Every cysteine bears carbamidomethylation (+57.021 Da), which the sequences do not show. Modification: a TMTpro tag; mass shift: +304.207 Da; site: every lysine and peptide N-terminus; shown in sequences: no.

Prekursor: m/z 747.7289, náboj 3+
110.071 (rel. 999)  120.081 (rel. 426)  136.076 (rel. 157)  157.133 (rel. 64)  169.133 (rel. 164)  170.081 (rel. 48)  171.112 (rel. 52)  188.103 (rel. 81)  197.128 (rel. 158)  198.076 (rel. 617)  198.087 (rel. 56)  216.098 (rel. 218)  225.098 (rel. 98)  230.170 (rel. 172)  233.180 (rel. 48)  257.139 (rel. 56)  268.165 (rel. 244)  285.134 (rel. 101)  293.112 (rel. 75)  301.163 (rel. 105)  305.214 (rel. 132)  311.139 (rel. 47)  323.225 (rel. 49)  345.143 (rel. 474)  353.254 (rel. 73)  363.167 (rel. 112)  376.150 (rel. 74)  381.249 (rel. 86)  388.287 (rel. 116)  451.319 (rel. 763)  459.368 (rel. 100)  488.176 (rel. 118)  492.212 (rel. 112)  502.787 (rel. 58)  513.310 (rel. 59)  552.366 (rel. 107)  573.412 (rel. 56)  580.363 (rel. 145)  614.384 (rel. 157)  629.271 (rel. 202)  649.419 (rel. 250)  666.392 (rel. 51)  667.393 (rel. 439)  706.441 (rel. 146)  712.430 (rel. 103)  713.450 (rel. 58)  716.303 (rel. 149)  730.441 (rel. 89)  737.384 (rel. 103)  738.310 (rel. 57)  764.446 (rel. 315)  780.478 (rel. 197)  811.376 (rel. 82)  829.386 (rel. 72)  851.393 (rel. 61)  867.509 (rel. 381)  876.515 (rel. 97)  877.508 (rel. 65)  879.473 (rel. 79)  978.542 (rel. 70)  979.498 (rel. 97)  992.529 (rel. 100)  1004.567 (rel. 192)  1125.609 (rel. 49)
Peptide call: TMAEIEHFVDPSEK
Match confidence: 0.99
Alternative assignments: none
Calculated monoisotopic mass: 2240.1644 Da; Share of listed intensity explained: 35%; Protein's organism: Homo sapiens; Precursor neutral mass: 2240.165 Da; Cleavage: one end was not made by the enzyme; Stretches of unproven order: T1-E4, I5-E6
Explained peaks:
immonium H	110.071
immonium F	120.081
intact tag	305.214
y1	451.319
y2	580.363
y3	667.393
b4	737.384
y4	764.446
y5	879.473
y6	978.542
b6	979.498
y7	1125.609

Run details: Sample source (organism): Homo sapiens. The study asks how cancer-associated fibroblasts make EML4-ALK-driven non-small cell lung cancer cells resistant to ALK kinase inhibitors. Cell-type-specific labelling with amino acid precursors (CTAP) was combined with TMTpro 16-plex expression proteomics to compare cancer cells in monoculture and in coculture with fibroblasts, treated with vehicle (DMSO) or an ALK inhibitor, with 4 replicates each. All runs here are high-pH fractions of one multiplexed pool. Experimental condition: run type: fraction series; extract: whole proteome (no phospho-enrichment); tmt channels: vehicle (DMSO) or ALK inhibitor (AL1), monoculture or coculture with fibroblasts, 4 replicates each; fraction: 11. Peptides were generated by digestion with trypsin. The instrument in this experiment was Q Exactive; ions were fragmented by HCD.